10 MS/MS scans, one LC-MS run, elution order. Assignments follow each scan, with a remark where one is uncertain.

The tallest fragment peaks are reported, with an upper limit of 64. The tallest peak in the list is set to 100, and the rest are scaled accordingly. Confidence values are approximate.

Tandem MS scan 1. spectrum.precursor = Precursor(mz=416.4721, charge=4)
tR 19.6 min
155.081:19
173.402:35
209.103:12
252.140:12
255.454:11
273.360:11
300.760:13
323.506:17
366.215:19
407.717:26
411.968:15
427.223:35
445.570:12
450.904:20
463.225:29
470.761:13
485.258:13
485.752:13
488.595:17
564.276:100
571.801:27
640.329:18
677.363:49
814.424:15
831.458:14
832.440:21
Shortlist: {"QALAHSGLAHITNSSR": "near certain, 99%"}
Calculated mass: 1661.8598 Da; Explained intensity: 75%; Backbone bonds with an ion: 8 of 15; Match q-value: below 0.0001; From protein: Precorrin-8X methylmutase (cobH, A0A0D8FYX4)
Assignments: 463.225 [y4]; 564.276 [y5]; 677.363 [y6]; 814.424 [y7]; 407.717 [y7²⁺]; 571.801 [y11²⁺]; 640.329 [y12²⁺]; 427.223 [y12³⁺]; 450.904 [y13³⁺]; 488.595 [y14³⁺]; 366.215 [b4-H2O]; 252.140 [b5-H2O²⁺]; 831.458 [b9-H2O]; 832.440 [b9-NH3]; 485.258 [b10-NH3²⁺]; 411.968 [prec-H2O⁴⁺]; 209.103 [int(AH)]

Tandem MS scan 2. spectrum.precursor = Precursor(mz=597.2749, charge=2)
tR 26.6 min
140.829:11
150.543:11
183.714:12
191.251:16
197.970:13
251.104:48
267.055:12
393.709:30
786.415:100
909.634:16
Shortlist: unassigned

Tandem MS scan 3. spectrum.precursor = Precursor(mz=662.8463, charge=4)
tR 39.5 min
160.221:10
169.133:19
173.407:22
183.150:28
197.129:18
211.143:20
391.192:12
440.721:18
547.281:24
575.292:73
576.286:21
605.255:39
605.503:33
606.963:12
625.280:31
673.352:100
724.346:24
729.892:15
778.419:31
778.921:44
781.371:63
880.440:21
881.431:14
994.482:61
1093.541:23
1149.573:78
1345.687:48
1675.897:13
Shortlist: {"HIDAGMVGVNVPIPVPVAYHSFGGSK": "very likely, 90%"}
Calculated mass: 2647.3581 Da; Explained intensity: 82%; Backbone bonds with an ion: 9 of 25; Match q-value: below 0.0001; From protein: methylmalonate-semialdehyde dehydrogenase (CoA acylating) (bauC, A0A0D8FXH6)
Assignments: 1149.573 [y11]; 575.292 [y11²⁺]; 1345.687 [y13]; 673.352 [y13²⁺]; 729.892 [y14²⁺]; 778.419 [y15²⁺]; 625.280 [b6]; 724.346 [b7]; 781.371 [b8]; 391.192 [b8²⁺]; 880.440 [b9]; 440.721 [b9²⁺]; 994.482 [b10]; 1093.541 [b11]; 547.281 [b11²⁺]; 169.133 [int(VP-CO)]; 183.150 [int(PI-CO)]; 197.129 [int(VP)]; 211.143 [int(PI)]; 778.921 [y15²⁺ 13C]

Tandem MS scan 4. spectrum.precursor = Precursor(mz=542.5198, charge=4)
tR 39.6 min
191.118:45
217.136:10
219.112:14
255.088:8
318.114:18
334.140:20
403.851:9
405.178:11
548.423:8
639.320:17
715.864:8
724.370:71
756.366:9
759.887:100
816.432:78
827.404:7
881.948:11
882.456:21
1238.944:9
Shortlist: {"AFDAMLAGLAEHLAFHHGMK": "very likely, 90%"}
Calculated mass: 2166.0503 Da; Explained intensity: 91%; Backbone bonds with an ion: 9 of 19; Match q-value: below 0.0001; From protein: Uncharacterized protein (FEAC_07690, A0A0D8FVN7)
Assignments: 756.366 [y6]; 827.404 [y7]; 639.320 [y11²⁺]; 724.370 [y13²⁺]; 759.887 [y14²⁺]; 816.432 [y15²⁺]; 881.948 [y16²⁺]; 219.112 [b2]; 334.140 [b3]; 405.178 [b4]; 715.864 [y13-NH3²⁺]; 191.118 [a2]; 318.114 [int(DAM)]; 882.456 [y16²⁺ 13C]

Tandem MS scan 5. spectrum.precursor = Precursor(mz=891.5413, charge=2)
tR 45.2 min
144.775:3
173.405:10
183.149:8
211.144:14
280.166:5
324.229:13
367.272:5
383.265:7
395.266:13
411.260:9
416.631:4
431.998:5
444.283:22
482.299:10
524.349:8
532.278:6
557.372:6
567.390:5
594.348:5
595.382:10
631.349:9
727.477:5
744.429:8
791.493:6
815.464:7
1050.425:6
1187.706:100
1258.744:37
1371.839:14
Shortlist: {"LSPLLAPYTVAVLPLSK": "very likely, 90%"}
Calculated mass: 1781.0703 Da; Explained intensity: 84%; Backbone bonds with an ion: 7 of 16; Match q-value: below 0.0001; From protein: Glycine--tRNA ligase (glyQS, A0A0D8FUN0)
Assignments: 444.283 [y4]; 557.372 [y5]; 727.477 [y7]; 1187.706 [y11]; 594.348 [y11²⁺]; 1258.744 [y12]; 1371.839 [y13]; 791.493 [y15²⁺]; 411.260 [b4]; 524.349 [b5]; 595.382 [b6]; 280.166 [b3-H2O]; 383.265 [a4]; 567.390 [a6]; 183.149 [int(PL-CO)]; 211.144 [int(PL)]; 324.229 [int(PLL)]; 395.266 [int(PLLA)]; 532.278 [int(PYTVA)]; 631.349 [int(PYTVAV)]

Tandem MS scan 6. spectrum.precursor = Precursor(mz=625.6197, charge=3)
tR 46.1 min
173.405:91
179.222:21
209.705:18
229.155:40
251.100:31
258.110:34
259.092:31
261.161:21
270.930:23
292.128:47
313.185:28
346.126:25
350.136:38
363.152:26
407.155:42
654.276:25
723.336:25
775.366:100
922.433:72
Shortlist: {"ALQAFDEFLADYQSQE": "very likely, 90%"}
Calculated mass: 1873.8370 Da; Explained intensity: 66%; Backbone bonds with an ion: 5 of 15; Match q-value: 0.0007; From protein: Carboxymuconolactone decarboxylase family protein (FEAC_01200, A0A0D8FXY3)
Assignments: 363.152 [y3]; 654.276 [y5]; 313.185 [b3]; 775.366 [b7]; 922.433 [b8]; 258.110 [y2-H2O]; 259.092 [y2-NH3]; 346.126 [y3-NH3]; 261.161 [int(FL)]; 292.128 [int(YQ)]; 350.136 [int(ADY)]; 407.155 [int(DYQ)]

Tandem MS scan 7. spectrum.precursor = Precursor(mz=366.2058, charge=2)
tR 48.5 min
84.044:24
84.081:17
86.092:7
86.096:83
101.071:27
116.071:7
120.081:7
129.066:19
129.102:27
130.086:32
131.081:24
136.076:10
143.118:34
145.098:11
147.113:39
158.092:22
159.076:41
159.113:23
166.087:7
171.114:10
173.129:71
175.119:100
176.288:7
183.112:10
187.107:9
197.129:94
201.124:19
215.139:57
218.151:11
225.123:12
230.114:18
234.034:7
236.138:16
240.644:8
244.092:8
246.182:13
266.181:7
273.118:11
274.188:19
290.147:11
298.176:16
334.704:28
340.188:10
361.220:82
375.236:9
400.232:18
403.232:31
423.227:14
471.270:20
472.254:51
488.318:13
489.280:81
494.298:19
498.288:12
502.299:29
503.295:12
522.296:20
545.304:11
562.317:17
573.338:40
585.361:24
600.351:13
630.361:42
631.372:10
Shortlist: {"TGAVIDR": "very likely, 95%"}
Calculated mass: 730.3974 Da; Explained intensity: 28%; Backbone bonds with an ion: 6 of 6; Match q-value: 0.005; From protein: Elongation factor P (efp, A0A0D8FR86)
Assignments: 175.119 [y1]; 290.147 [y2]; 403.232 [y3]; 502.299 [y4]; 573.338 [y5]; 630.361 [y6]; 159.076 [b2]; 230.114 [b3]; 158.092 [y1-NH3]; 273.118 [y2-NH3]; 131.081 [a2]; 86.096 [imm L/I]

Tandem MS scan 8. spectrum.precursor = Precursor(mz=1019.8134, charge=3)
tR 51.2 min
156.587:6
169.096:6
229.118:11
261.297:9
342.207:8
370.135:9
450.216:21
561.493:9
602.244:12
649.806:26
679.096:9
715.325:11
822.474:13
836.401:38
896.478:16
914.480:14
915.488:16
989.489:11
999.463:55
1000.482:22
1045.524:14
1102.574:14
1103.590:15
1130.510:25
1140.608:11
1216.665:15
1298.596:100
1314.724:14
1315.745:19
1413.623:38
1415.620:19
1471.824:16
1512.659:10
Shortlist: {"DLISSVDALMLTGGGDVDPAMYGETVSSEK": "very likely, 90%"}
Calculated mass: 3056.4206 Da; Explained intensity: 65%; Backbone bonds with an ion: 11 of 29; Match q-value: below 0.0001; From protein: Putative glutamine amidotransferasec (FEAC_25160, A0A0D8FS27)
Assignments: 450.216 [y4]; 836.401 [y8]; 999.463 [y9]; 1130.510 [y10]; 1298.596 [y12]; 649.806 [y12²⁺]; 1413.623 [y13]; 1512.659 [y14]; 229.118 [b2]; 342.207 [b3]; 914.480 [b9]; 1045.524 [b10]; 896.478 [b9-H2O]; 1140.608 [b11-H2O]; 169.096 [int(PA)]; 915.488 [b9 13C]

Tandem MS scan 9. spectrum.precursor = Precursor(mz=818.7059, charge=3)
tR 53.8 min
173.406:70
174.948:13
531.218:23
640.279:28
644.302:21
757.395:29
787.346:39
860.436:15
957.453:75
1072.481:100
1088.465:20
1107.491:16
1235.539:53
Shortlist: {"MGDVQLIDSM[+15.9949]LYDGLFC[+57.0215]AFDK": "very likely, 90%"}
Calculated mass: 2453.0953 Da; Explained intensity: 77%; Backbone bonds with an ion: 8 of 20; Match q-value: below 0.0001; From protein: Probable acetyl-CoA acetyltransferase (FEAC_16510, A0A0D8FTW0)
Assignments: 640.279 [y5]; 787.346 [y6]; 957.453 [y8]; 1072.481 [y9]; 1235.539 [y10]; 531.218 [b5]; 644.302 [b6]; 757.395 [b7]; 1088.465 [b10-H2O]

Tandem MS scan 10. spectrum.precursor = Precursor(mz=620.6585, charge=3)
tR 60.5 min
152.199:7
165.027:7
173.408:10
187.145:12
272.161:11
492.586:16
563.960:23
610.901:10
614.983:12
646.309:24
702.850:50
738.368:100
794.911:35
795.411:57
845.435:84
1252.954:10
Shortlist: {"GITIAISHVEYETDRR": "very likely, 90%"}
Calculated mass: 1858.9537 Da; Explained intensity: 85%; Backbone bonds with an ion: 5 of 15; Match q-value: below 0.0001; From protein: Elongation factor Tu (tuf, A0A0D8FWX0)
Assignments: 646.309 [y10²⁺]; 702.850 [y11²⁺]; 738.368 [y12²⁺]; 794.911 [y13²⁺]; 845.435 [y14²⁺]; 563.960 [y14³⁺]; 272.161 [b3]; 614.983 [prec-NH3³⁺]; 795.411 [y13²⁺ 13C]

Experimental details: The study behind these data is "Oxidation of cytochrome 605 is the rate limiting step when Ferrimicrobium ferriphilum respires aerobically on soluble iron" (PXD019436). The sample was taken from Ferrimicrobium acidiphilum DSM 19497. Sample details: strain: DSM 19497; material: cells. The proteins had been digested by trypsin. Fragment spectra were generated by HCD and measured on Orbitrap Fusion.